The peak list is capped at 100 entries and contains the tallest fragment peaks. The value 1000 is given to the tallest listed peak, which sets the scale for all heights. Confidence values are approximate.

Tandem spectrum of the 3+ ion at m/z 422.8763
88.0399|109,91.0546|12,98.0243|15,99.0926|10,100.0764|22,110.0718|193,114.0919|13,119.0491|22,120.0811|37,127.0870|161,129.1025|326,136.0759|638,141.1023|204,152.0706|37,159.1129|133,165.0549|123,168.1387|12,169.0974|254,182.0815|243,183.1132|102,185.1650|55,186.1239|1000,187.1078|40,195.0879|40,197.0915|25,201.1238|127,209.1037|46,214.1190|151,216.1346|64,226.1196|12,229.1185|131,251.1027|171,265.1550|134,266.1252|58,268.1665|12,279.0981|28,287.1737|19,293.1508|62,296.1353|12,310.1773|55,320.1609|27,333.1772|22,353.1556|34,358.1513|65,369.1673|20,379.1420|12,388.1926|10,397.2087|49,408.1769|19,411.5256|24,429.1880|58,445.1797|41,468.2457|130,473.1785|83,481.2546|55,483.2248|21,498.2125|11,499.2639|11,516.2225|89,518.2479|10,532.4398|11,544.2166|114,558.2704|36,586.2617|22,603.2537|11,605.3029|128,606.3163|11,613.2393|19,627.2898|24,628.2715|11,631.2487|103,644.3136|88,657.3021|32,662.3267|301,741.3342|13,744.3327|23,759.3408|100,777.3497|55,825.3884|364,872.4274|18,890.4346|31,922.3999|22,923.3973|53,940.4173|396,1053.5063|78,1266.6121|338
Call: NVIDYGHASKY, almost certain
Modifications: none | Molecular formula: C57H83N15O18 | Theoretical neutral mass: 1265.6041 Da | Explained intensity: 60% | Cleavages seen: 7 of 10 | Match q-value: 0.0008 | From protein: Zinc finger protein 638 (ZNF638, Q14966) | Residues: 207-217 | Neutral mass: 1265.607 Da | Stretches of unproven order: N1-V2, Y5-H7
Annotation:
mz,ion
88.0399,imm D
110.0718,imm H
136.0759,imm Y
182.0815,y1
186.1239,a2
195.0879,int. GH
197.0915,b2-NH3
201.1238,int. ID-CO
209.1037,int. HA
214.1190,b2
216.1346,int. SK
229.1185,int. ID
251.1027,int. DY-CO
266.1252,int. GHA
279.0981,int. DY
287.1737,int. ASK
293.1508,y2-NH3
296.1353,int. HAS
310.1773,y2
353.1556,int. GHAS
358.1513,int. YGH
397.2087,y3
429.1880,int. YGHA
468.2457,y4
473.1785,int. DYGH
518.2479,y9-H2O(2+)
825.3884,y7
922.3999,y8-H2O
923.3973,y8-NH3
940.4173,y8
1053.5063,y9
1266.6121,precursor

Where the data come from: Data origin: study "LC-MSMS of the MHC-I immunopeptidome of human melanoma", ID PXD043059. This one is from Homo sapiens. Experimental condition: extract: MHC class I immunoprecipitated peptides. Sample preparation did not include digestion with a protease. Analysis was carried out on orbitrap.